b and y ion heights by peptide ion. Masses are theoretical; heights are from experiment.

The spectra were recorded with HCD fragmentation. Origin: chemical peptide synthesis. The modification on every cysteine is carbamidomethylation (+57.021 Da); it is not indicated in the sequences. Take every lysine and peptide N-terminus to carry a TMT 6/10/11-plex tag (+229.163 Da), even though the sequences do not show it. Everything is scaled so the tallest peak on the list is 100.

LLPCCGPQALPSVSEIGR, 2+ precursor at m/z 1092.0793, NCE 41
```text
175.119 : 9.0 = y1
232.140 : 5.0 = y2
343.254 : 100.0 = b1
345.224 : 13.0 = y3
456.338 : 35.0 = b2
474.267 : 3.0 = y4
561.299 : 5.0 = y5
660.367 : 2.0 = y6
713.422 : 3.0 = b4
747.400 : 2.0 = y7
844.452 : 20.0 = y8
873.452 : 2.0 = b5
930.474 : 5.0 = b6
957.536 : 5.0 = y9
1028.573 : 4.0 = y10
1155.585 : 2.0 = b8
1156.632 : 1.0 = y11
1226.622 : 2.0 = b9
1253.685 : 3.0 = y12
1310.706 : 4.0 = y13
1470.737 : 1.0 = y14
1727.820 : 3.0 = y16
```

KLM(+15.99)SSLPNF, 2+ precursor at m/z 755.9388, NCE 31
```text
166.086 : 1.0 = y1
280.129 : 20.0 = y2
377.182 : 100.0 = y3
467.793 : 7.0 = b4²⁺
490.266 : 6.0 = y4
511.309 : 58.0 = b5²⁺
567.852 : 97.0 = b6²⁺
587.428 : 13.0 = b1
616.378 : 4.0 = b7²⁺
673.399 : 30.0 = b8²⁺
700.512 : 7.0 = b2
847.548 : 3.0 = b3
934.580 : 4.0 = b4
1021.612 : 26.0 = b5
1134.696 : 50.0 = b6
```

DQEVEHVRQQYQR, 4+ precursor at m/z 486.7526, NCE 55
```text
175.119 : 30.0 = y1
303.178 : 6.0 = y2
345.197 : 100.0 = b1
439.733 : 1.0 = y6²⁺
466.241 : 4.0 = y3
473.256 : 40.0 = b2
489.267 : 3.0 = y7²⁺
557.797 : 1.0 = y8²⁺
594.299 : 3.0 = y4
602.298 : 18.0 = b3
701.367 : 1.0 = b4
722.358 : 3.0 = y5
830.409 : 1.0 = b5
```

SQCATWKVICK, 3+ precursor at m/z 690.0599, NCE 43
```text
317.202 : 69.0 = b1
376.276 : 83.0 = y1
445.261 : 46.0 = b2
536.306 : 100.0 = y2
553.362 : 9.0 = y5²⁺
605.291 : 47.0 = b3
646.402 : 10.0 = y6²⁺
649.390 : 58.0 = y3
660.860 : 53.0 = b7²⁺
676.329 : 40.0 = b4
696.926 : 17.0 = y7²⁺
710.395 : 18.0 = b8²⁺
732.444 : 5.0 = y8²⁺
748.459 : 47.0 = y4
766.937 : 10.0 = b9²⁺
777.376 : 54.0 = b5
812.459 : 6.0 = y9²⁺
846.952 : 3.0 = b10²⁺
963.456 : 21.0 = b6
1105.717 : 3.0 = y5
```